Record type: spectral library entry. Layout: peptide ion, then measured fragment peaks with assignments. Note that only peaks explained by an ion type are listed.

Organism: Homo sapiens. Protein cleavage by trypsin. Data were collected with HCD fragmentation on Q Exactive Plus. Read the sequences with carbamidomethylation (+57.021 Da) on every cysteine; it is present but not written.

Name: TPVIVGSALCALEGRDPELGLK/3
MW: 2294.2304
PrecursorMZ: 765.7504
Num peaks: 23
169.1329 19 PV-28 internal
171.1123 24 a2
185.1646 15 VI-28 internal
197.1284 29 PV internal
199.1074 29 b2
213.1600 10 VI internal
260.1966 12 y2
280.1650 10 b3-18
298.1757 77 b3
310.2117 21 PVI internal
317.2181 14 y3
383.2640 17 a4
411.2597 35 b4
430.3028 16 y4
656.3983 57 y6
864.9451 13 y16^2
893.4606 99 y17^2
942.9949 100 y18^2
984.5500 11 y9
999.5377 56 y19^2
1049.0654 22 y20^2
1113.5868 10 y10
1457.7334 12 y13
ID confidence: 99%